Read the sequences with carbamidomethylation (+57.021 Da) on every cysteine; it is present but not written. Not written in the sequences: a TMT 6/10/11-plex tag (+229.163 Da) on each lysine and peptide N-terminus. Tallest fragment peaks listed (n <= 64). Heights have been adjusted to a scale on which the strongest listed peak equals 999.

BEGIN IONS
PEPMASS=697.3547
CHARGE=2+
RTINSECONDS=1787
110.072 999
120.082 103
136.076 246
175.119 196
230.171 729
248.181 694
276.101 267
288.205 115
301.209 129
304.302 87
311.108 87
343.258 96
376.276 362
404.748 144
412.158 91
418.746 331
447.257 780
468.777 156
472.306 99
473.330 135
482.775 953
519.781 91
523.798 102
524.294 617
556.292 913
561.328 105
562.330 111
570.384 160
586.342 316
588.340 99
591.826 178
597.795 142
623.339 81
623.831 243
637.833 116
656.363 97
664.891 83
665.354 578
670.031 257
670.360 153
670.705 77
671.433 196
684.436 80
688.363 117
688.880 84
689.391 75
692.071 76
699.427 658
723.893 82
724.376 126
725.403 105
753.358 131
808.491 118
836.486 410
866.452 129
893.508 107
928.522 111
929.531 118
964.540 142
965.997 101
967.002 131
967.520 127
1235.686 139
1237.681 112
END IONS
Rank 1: LENLHGAM[+15.9949]YT, confident
Modified residues: oxidation on M8; Monoisotopic mass: 1392.6910 Da; Precursor error: +2.7 ppm; Bond coverage: 8 of 9; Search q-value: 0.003; Protein match: E3 ubiquitin-protein ligase RNF181 (Rnf181, Q6AXU4); Stretches of unproven order: E2-N3
Annotated peaks:
110.07,immonium H
136.08,immonium Y
230.17,cleaved tag
276.10,GAM[+15.9949] internal
311.11,M[+15.9949]Y internal
343.26,b_1+
412.16,y_3-H2O+
418.75,b_5++
447.26,b_6++
482.78,b_7++
556.29,b_8++
586.34,b_3+
637.83,b_9++
665.35,parent-CH4SO++
671.43,a_4+
699.43,b_4+
808.49,a_5+
836.49,b_5+
893.51,b_6+
964.54,b_7+

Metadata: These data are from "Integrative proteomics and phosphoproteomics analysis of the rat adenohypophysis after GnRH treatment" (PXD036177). The sample was sourced from Rattus norvegicus. Recorded for this sample: material: adenohypophysis; multiplexed conditions: negative control and GnRH (gonadorelin) treated. The proteins had been digested by trypsin. The instrument was Q Exactive HF, and the fragmentation method was HCD.